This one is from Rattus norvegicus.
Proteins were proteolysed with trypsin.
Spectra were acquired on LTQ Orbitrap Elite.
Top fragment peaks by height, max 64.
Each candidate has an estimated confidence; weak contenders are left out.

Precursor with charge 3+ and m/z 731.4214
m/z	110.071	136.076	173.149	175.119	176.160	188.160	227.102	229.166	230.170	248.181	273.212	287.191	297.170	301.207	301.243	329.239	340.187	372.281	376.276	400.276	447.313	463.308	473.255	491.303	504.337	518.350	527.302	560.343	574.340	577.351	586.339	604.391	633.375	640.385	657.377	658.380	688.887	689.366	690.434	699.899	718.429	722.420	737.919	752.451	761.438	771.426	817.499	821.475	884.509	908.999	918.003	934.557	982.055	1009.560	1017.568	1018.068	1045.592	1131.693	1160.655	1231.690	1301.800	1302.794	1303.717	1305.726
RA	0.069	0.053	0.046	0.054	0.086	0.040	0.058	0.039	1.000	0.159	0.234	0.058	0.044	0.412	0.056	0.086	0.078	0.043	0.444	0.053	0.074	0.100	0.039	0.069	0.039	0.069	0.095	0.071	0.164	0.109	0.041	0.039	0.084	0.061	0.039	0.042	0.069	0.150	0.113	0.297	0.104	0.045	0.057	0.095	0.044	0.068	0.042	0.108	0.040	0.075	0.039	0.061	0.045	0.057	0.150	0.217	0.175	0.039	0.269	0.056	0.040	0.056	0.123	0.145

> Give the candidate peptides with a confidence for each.
[TMT6plex]-GLSSDTK[TMT6plex]PMVNLDK[TMT6plex]
Estimated confidence: 99%
Runners-up: none in contention

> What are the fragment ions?
230.170 = tag ion; 287.191 = b1; 372.281 = a2; 376.276 = y1; 400.276 = b2; 491.303 = y2; 574.340 = b4; 604.391 = y3; 689.366 = b5; 718.429 = y4; 737.919 = b10^2; 752.451 = y9^2; 817.499 = y5; 908.999 = b13^2; 1045.592 = y7

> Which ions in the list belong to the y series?
y1, y2, y3, y4, y5, y7 and y9.